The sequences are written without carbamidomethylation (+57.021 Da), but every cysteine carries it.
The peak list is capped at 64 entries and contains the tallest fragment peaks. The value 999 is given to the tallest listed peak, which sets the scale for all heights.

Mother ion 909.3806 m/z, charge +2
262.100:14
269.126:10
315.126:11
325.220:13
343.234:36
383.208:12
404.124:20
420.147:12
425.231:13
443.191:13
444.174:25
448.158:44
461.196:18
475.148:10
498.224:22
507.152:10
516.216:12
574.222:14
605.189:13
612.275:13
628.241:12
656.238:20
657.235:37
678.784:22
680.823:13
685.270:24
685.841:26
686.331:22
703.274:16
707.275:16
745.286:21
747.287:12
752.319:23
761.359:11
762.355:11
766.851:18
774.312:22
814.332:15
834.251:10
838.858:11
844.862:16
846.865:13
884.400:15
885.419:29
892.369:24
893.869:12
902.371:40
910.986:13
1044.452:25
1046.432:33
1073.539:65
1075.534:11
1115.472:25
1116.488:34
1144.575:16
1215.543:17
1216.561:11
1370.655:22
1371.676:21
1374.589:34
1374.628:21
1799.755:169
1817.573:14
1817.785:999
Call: EANECVACNCNLHAR [90%]
PTMs: only the fixed ones
Molecular formula: C69H112N26O26S3
Share of listed intensity explained: 9%
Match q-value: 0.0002
Protein's organism: Homo sapiens
Order not fixed by the main ion series: A2-N3, C5-V6, C8-R15
Ion assignments: 315.126 is b3, 444.174 is b4, 685.270 is b6-H2O, 703.274 is b6, 752.319 is y12^2+, 774.312 is b7, 844.862 is y14^2+, 1044.452 is y8, 1115.472 is y9, 1374.589 is y11

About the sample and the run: Taxon: Homo sapiens. The enzyme used for digestion was trypsin. Analysis was carried out on timsTOF Pro. Multiply charged fragments may be listed at their singly charged m/z, since the data were charge-deconvoluted.